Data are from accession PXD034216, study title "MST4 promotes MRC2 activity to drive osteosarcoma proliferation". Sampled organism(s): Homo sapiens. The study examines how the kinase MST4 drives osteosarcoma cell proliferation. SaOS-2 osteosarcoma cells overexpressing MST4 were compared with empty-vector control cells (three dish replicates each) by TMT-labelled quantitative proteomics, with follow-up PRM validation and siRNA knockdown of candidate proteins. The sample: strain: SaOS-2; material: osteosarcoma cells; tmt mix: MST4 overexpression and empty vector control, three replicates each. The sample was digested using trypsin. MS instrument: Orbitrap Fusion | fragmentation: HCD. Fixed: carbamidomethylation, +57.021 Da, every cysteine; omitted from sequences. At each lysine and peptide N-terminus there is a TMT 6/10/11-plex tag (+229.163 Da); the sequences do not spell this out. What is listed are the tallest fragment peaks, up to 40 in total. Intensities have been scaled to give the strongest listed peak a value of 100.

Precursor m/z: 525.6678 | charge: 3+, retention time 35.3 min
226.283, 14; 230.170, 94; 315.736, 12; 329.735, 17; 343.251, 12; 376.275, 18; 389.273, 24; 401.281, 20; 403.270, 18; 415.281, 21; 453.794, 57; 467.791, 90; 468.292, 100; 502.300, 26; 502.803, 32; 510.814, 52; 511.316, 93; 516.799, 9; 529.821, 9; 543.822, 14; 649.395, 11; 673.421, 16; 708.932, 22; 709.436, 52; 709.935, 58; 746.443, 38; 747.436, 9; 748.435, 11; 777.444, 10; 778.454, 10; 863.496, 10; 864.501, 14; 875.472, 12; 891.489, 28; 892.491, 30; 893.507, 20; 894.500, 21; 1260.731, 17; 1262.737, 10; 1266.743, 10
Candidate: LKEPCLK (90%)
Chemical formula: C63[13C]12H130N13[15N]3O17S
Monoisotopic mass: 1573.9834 Da
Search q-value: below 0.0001
Protein match: Dynamin-2 (DNM2, P50570)
Location: 420-426
Organism: Homo sapiens
Labelled peaks: 230.170 cleaved tag; 343.251 b1; 376.275 y1; 415.281 b3 2+; 543.822 b5 2+; 649.395 y3; 746.443 y4